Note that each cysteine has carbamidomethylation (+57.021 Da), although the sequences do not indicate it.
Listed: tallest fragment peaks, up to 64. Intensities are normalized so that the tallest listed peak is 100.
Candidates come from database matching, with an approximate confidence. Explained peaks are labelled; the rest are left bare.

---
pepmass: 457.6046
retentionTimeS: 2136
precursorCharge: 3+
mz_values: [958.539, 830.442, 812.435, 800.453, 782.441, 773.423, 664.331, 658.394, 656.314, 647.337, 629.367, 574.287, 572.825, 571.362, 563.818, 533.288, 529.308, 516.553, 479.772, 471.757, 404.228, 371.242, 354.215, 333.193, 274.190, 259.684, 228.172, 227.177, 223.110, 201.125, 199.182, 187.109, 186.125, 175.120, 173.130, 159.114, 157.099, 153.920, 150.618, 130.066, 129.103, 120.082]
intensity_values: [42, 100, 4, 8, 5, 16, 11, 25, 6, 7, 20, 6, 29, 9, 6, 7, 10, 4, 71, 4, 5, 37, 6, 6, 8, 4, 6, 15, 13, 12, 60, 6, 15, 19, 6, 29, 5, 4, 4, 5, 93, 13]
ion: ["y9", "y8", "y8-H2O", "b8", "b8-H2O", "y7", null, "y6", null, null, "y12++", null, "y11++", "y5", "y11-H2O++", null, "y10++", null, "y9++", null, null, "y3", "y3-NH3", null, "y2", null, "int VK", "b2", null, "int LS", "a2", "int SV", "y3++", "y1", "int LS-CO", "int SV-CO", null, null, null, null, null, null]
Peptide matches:
1. ILSVKGDSLSPVR	near certain
Calculated mass: 1369.7929 Da; Matched intensity: 74%; Bond coverage: 11 of 12; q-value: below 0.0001; Protein: THO complex subunit 5 homolog (LOC113499002, A0A7E5W3A9); Species: Trichoplusia ni; Neutral mass: 1369.792 Da

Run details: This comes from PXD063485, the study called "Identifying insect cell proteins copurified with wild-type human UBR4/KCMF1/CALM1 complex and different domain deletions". In terms of species, the sample is from Trichoplusia ni. Recorded for this sample: strain: High Five cells; material: purified recombinant human UBR4/KCMF1/CALM1 complex with copurified insect proteins; extract: HisTrap affinity and size-exclusion purification. The digest was prepared with trypsin. Precursors were fragmented using HCD; instrument: Orbitrap Exploris 480.